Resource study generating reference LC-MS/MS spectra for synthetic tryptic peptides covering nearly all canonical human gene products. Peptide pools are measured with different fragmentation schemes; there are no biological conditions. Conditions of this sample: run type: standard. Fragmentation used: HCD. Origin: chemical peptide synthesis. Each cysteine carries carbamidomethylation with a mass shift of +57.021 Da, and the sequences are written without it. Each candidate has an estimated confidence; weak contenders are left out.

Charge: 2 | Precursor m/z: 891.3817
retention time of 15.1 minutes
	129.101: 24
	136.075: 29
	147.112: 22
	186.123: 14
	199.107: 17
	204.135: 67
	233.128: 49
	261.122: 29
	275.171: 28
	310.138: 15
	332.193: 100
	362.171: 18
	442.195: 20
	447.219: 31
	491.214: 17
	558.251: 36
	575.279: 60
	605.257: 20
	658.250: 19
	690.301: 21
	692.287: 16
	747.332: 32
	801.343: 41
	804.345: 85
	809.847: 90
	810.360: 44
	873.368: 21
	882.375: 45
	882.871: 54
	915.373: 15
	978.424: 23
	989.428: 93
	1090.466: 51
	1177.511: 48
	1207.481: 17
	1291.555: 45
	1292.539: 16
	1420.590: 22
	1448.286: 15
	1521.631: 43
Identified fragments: 332.193: y4, 989.428: y11, 809.847: y17 2+, 804.345: y9, 204.135: y2, 575.279: y6, 882.871: p-NH3 2+, 1090.466: y12, 233.128: a2, 1177.511: y13, 1291.555: y14, 882.375: p-H2O 2+, 1521.631: y16, 801.343: y17-NH3 2+, 558.251: y6-NH3, 747.332: y8, 447.219: y5, 261.122: b2, 136.075: Y immonium, 275.171: y3, 129.101: y1-H2O, 978.424: b9, 1420.590: y15, 147.112: y1, 690.301: y7, 442.195: internal-PTEN, 605.257: b5, 362.171: b3, 1207.481: b12, 491.214: b4, 199.107: internal-PT, 692.287: b6, 915.373: y10-NH3, 186.123: y2-H2O
Matches: {"YPTENSTGQGGDQDGAGK": "99%"}
Modifications: none; Molecular formula: C71H108N22O32; Calculated mass: 1780.7500 Da; Intensity explained: 91%; Backbone bonds with an ion: 16 of 17; Precursor neutral mass: 1780.749 Da; Order taken from the database: G8-Q9